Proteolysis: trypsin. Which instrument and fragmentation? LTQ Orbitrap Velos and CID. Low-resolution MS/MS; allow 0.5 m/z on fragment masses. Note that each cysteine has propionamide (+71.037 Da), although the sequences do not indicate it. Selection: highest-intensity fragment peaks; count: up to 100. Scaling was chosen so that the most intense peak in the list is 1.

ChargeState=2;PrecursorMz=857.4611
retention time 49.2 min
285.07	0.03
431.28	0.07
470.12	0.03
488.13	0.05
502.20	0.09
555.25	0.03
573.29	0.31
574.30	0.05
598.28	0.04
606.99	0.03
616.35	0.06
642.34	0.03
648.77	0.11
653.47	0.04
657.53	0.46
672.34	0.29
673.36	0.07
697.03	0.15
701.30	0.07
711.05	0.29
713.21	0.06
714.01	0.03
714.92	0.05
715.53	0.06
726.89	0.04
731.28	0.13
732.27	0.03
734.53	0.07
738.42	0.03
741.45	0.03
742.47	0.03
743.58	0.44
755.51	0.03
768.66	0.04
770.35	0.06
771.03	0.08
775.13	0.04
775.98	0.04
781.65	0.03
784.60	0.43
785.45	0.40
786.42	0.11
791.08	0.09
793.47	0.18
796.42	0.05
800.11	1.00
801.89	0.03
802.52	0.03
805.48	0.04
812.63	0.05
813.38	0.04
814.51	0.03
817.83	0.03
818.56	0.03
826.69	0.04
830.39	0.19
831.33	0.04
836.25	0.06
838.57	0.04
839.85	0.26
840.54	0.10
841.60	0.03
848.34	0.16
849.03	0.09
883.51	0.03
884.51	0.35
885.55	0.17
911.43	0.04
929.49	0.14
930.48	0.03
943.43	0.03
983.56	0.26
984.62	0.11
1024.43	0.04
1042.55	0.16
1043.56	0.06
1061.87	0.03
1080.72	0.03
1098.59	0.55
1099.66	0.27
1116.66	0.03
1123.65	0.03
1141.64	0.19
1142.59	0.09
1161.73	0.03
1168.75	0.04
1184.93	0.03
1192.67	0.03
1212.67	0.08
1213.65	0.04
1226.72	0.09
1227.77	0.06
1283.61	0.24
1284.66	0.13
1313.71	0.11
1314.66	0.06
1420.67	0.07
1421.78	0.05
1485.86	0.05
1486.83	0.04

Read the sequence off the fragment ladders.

With m/z 857.4611 and charge 2+, the precursor has a neutral mass of 1712.908 Da.

y series read C-terminus first; origin at water plus a proton (19.018):
y? 431.28: +412.26 = an unresolved gap
y? 502.20: +70.92 = A
y? 573.29: +71.09 = A
y? 672.34: +99.05 = V
y? 785.45: +113.11 = L/I
y? 884.51: +99.06 = V
y? 983.56: +99.05 = V
y? 1098.59: +115.03 = D
y? 1226.72: +128.13 = K/Q
y? 1313.71: +86.99 = S
y? 1485.86: +172.15 = a mass that would fit A + T, or D + G
MH+ - last y ion: 228.05 = a mass that would fit D + L/I, or E + V, or M + P, or N + N

The b series goes from the N-terminus, and its starting value is a proton (1.007):
b? 488.13: +487.12 = an unresolved gap
b? 616.35: +128.22 = K/Q
b? 731.28: +114.93 = D
b? 830.39: +99.11 = V
b? 929.49: +99.10 = V
b? 1042.55: +113.06 = L/I
b? 1141.64: +99.09 = V
b? 1212.67: +71.03 = A
b? 1283.61: +70.94 = A
b? 1420.67: +137.06 = H
End of the b ladder to MH+ - H2O: 275.23 = a mass that would fit C(+71.04) + T, or F + K/Q, or K/Q + M(+15.99)

These singly charged ions give only part of the sequence: <gap 228.05><gap 172.15>S(K/Q)DVVLVAAH<gap 275.23>. I and L are not distinguished.

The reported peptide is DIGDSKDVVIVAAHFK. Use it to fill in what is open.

DI accounts for the 228.05 gap (calc. 228.111).
GD accounts for the 172.15 gap (calc. 172.048).
FK accounts for the 275.23 gap (calc. 275.163).
Whole peptide: calculated 1712.910 Da, measured 1712.908.

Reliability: 0.99
Marked peaks: 431.28: y3, 470.12: b5-H2O, 488.13: b5, 502.20: y4, 555.25: y5-H2O, 573.29: y5, 574.30: y5 isotope, 598.28: b6-H2O, 616.35: b6, 657.53: y12++, 672.34: y6, 673.36: y6 isotope, 711.05: b14++, 713.21: b7-H2O, 714.92: y13++, 731.28: b7, 732.27: b7 isotope, 743.58: y14++, 784.60: b15++, 785.45: y7, 786.42: y7 isotope, 791.08: y15-H2O++, 800.11: y15++, 830.39: b8, 831.33: b8 isotope, 848.34: precursor-H2O++, 884.51: y8, 885.55: y8 isotope, 911.43: b9-H2O, 929.49: b9, 930.48: b9 isotope, 983.56: y9, 984.62: y9 isotope, 1024.43: b10-H2O, 1042.55: b10, 1043.56: b10 isotope, 1098.59: y10, 1099.66: y10 isotope, 1123.65: b11-H2O, 1141.64: b11, 1142.59: b11 isotope, 1212.67: b12, 1213.65: b12 isotope, 1226.72: y11, 1227.77: y11 isotope, 1283.61: b13, 1284.66: b13 isotope, 1313.71: y12, 1314.66: y12 isotope, 1420.67: b14, 1421.78: b14 isotope, 1485.86: y14, 1486.83: y14 isotope